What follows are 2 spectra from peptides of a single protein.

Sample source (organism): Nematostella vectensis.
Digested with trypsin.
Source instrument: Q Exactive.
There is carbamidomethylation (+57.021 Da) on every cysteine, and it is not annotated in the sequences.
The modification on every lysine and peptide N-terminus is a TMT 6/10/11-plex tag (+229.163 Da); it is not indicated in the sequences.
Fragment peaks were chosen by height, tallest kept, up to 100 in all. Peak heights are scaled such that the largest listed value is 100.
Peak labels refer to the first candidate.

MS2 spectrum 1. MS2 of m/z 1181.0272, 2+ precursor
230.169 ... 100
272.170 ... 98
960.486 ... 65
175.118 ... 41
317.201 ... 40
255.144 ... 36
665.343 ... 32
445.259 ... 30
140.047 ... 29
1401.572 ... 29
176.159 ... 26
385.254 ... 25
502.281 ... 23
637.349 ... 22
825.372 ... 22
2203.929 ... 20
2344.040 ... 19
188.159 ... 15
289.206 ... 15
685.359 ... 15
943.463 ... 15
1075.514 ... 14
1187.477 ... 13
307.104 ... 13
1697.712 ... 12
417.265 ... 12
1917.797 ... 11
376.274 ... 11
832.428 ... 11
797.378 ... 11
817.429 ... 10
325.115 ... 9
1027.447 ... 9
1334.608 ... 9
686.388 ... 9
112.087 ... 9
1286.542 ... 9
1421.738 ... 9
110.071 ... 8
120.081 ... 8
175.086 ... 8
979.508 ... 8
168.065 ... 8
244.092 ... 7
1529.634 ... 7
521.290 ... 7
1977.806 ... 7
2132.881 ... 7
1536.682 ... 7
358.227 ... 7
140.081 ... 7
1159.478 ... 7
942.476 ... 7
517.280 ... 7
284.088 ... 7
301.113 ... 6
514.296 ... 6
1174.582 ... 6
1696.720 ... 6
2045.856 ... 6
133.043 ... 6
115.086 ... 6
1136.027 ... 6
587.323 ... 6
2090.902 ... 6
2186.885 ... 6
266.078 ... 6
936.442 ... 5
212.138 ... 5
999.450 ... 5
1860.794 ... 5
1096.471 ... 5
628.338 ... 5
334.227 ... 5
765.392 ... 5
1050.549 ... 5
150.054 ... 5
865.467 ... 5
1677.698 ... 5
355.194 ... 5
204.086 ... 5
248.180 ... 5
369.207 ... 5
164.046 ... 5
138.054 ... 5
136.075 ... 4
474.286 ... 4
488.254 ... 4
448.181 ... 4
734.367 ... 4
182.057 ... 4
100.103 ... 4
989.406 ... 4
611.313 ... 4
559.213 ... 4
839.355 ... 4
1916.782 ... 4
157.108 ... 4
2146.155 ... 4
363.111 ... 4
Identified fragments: 175.118 y1 | 272.170 y2 | 385.254 y3 | 514.296 y4 | 628.338 y5 | 685.359 y6 | 832.428 y7 | 960.486 y8 | 1075.514 y9 | 1174.582 y10 | 1334.608 y11 | 1536.682 y12 | 1696.720 y13 | 1916.782 y15 | 317.201 b1 | 445.259 b2 | 502.281 b3 | 665.343 b4 | 825.372 b5 | 1027.447 b6 | 1187.477 b7 | 1286.542 b8 | 1401.572 b9 | 1529.634 b10 | 157.108 y1-H2O | 255.144 y2-NH3 | 611.313 y5-NH3 | 942.476 y8-H2O | 943.463 y8-NH3 | 289.206 a1 | 417.265 a2 | 474.286 a3 | 637.349 a4 | 797.378 a5 | 999.450 a6 | 1159.478 a7 | 244.092 internal DQ | 301.113 internal GNE | 363.111 internal CW(ox) | 448.181 internal DQFG | 112.087 imm. R-NH3 | 120.081 imm. F | 133.043 imm. C(cam) | 136.075 imm. Y | 230.169 cleaved tag
Candidates: {"SQGYCW(ox)CVDQFGNEIPR": 0.90}

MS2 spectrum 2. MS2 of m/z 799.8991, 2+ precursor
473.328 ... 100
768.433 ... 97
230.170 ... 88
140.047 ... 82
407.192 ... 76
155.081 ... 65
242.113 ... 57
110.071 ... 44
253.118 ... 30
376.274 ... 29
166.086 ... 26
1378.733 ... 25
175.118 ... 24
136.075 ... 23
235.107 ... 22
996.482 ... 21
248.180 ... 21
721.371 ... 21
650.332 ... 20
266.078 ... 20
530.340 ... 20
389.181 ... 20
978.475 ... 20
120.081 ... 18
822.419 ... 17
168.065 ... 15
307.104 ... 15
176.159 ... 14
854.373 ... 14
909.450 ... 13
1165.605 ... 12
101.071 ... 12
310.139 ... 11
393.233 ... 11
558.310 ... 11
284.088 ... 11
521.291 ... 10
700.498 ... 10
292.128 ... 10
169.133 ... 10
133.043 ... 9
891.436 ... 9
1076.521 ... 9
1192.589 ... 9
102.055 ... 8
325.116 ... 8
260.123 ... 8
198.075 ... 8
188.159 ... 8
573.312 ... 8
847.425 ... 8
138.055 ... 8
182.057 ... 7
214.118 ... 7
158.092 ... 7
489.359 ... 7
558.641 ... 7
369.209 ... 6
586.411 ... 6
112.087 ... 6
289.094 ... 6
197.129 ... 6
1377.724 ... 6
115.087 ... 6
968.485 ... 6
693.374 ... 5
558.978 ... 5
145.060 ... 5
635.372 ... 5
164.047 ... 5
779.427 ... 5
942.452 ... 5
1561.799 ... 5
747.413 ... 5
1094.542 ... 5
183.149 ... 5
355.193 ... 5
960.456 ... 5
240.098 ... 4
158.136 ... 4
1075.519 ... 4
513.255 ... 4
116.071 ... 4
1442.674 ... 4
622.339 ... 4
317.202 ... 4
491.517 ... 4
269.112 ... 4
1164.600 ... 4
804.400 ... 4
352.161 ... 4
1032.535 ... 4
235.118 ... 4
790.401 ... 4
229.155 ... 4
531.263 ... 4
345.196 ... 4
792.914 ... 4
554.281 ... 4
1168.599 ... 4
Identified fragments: 166.086 y1 | 253.118 y2 | 310.139 y3 | 407.192 y4 | 393.233 b1 | 521.291 b2 | 650.332 b3 | 721.371 b4 | 822.419 b5 | 909.450 b6 | 996.482 b7 | 235.107 y2-H2O | 292.128 y3-H2O | 389.181 y4-H2O | 804.400 b5-H2O | 891.436 b6-H2O | 978.475 b7-H2O | 1075.519 b8-H2O | 622.339 a3 | 693.374 a4 | 968.485 a7 | 242.113 internal PGS | 260.123 internal ATS | 101.071 imm. Q | 102.055 imm. E | 120.081 imm. F | 136.075 imm. Y | 230.170 cleaved tag
Candidates: {"YQEATSSPVPGSF": 0.99}

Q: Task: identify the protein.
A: Thyroglobulin type-1 domain-containing protein (NEMVEDRAFT_v1g107566, A7S7C0).

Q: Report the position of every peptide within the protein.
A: YQEATSSPVPGSF (78-90), SQGYCWCVDQFGNEIPR (108-124).

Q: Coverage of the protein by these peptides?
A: 14%, that is 30 of 207 residues.